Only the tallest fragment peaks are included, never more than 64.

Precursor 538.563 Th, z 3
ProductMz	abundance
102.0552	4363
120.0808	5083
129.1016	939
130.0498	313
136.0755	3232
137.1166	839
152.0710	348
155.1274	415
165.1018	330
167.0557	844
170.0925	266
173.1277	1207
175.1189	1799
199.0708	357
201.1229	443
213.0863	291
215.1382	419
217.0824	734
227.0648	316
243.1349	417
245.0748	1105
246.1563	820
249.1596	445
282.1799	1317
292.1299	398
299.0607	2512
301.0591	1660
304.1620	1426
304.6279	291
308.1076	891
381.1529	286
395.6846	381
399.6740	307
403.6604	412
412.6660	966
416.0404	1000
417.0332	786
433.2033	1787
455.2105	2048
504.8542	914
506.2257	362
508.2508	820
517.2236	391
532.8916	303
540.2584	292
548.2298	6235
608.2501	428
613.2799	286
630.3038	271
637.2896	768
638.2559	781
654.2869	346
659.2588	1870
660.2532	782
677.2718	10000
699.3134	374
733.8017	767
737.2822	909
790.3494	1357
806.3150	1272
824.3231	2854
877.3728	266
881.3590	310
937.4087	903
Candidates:
1. FC(cam)KGDESLEDEER, 99%
PTMs: carbamidomethylation on C2; Elemental formula: C65H100N18O28S; Monoisotopic mass: 1612.6675 Da; Organism: Homo sapiens; Neutral mass: 1612.667 Da; Order taken from the database: K3-D5
Fragment assignments:
m/z 677.2718: y5
m/z 548.2298: y4
m/z 120.0808: immonium F
m/z 102.0552: immonium E
m/z 824.3231: b7
m/z 659.2588: y5-H2O
m/z 175.1189: y1
m/z 433.2033: y3
m/z 304.1620: y2
m/z 790.3494: y6
m/z 806.3150: b7-H2O
m/z 173.1277: SL-CO internal
m/z 245.0748: DE internal
m/z 412.6660: b7^2
m/z 737.2822: b6
m/z 937.4087: b8
m/z 308.1076: b2
m/z 660.2532: y5-NH3
m/z 733.8017: y12^2
m/z 217.0824: ES internal
m/z 201.1229: SL internal
m/z 608.2501: b5
m/z 215.1382: LE-CO internal
m/z 243.1349: LE internal
m/z 403.6604: b7-H2O^2
m/z 395.6846: y6^2
m/z 199.0708: ES-H2O internal
m/z 227.0648: DE-H2O internal
m/z 532.8916: p-NH3^3
m/z 304.6279: b5^2

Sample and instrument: Species of origin: Homo sapiens. Sample details: material: FFPE prostate tissue; method: super-SILAC spike-in, SAX fractionation, Q Exactive. The digest was prepared with trypsin. These are HCD spectra.